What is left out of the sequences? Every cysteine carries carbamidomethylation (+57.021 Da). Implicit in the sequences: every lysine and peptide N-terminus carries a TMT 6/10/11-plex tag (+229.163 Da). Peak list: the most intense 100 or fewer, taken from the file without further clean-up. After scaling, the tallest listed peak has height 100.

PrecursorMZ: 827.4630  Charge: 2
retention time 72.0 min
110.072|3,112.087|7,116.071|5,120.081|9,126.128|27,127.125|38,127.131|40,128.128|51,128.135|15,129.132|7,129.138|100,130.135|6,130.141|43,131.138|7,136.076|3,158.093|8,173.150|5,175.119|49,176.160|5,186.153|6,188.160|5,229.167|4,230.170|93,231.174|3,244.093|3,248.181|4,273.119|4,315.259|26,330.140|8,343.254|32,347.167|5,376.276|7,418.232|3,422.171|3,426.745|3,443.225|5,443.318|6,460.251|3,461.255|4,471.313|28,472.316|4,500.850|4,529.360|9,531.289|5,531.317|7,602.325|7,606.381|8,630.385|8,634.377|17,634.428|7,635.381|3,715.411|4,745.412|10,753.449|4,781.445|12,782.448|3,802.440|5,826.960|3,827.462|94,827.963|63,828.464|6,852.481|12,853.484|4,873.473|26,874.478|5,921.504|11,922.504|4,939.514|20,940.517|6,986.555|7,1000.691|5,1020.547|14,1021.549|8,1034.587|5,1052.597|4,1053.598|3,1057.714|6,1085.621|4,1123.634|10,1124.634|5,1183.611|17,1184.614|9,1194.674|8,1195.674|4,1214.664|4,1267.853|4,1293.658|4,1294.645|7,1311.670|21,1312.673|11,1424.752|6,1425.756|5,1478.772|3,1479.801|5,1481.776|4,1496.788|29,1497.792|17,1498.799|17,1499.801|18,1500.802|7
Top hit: IQYFASIAAIGDR
Chance of being right: 99%
Modified residues: only the fixed ones
Source protein: Myosin-6 (Myh6, Q02566)
Residues: 192-204
Species: Mus musculus
Specificity: one end was not made by the enzyme
Residues whose order the peaks leave open: G11-D12
Identified fragments: y1 at 175.119 | y3 at 347.167 | y4 at 460.251 | y5 at 531.289 | y6 at 602.325 | y7 at 715.411 | y8 at 802.440 | y9 at 873.473 | y10 at 1020.547 | y11 at 1183.611 | y12 at 1311.670 | b1 at 343.254 | b2 at 471.313 | b3 at 634.377 | b4 at 781.445 | b5 at 852.481 | b6 at 939.514 | b7 at 1052.597 | b8 at 1123.634 | b9 at 1194.674 | b12 at 1479.801 | y1-NH3 at 158.093 | y2-NH3 at 273.119 | y3-NH3 at 330.140 | y4-NH3 at 443.225 | y12-H2O at 1293.658 | y12-NH3 at 1294.645 | b6-H2O at 921.504 | b7-H2O at 1034.587 | a1 at 315.259 | a2 at 443.318 | a3 at 606.381 | a4 at 753.449 | precursor(2+) at 827.462 | immonium R-NH3 at 112.087 | immonium F at 120.081 | immonium Y at 136.076 | whole tag at 230.170 | reporter ion at 126.128 | reporter ion at 127.125 | reporter ion at 127.131 | reporter ion at 128.128 | reporter ion at 128.135 | reporter ion at 129.132 | reporter ion at 129.138 | reporter ion at 130.135 | reporter ion at 130.141 | reporter ion at 131.138 | whole tag+i at 231.174 | b2+i at 472.316 | b3+i at 635.381 | b4+i at 782.448 | precursor(2+)+i at 827.963 | precursor(2+)+2i at 828.464 | b5+i at 853.484 | y9+i at 874.478 | b6-H2O+i at 922.504 | b6+i at 940.517 | y10+i at 1021.549 | b7+i at 1053.598 | b8+i at 1124.634 | y11+i at 1184.614 | b9+i at 1195.674 | y12+i at 1312.673

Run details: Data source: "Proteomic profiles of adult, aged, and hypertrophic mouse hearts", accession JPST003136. The sample was prepared from Mus musculus. Sample details: strain: C57BL/6J; material: heart left ventricle. Enzyme used for proteolysis: trypsin. MS/MS on Q Exactive, fragmentation by HCD.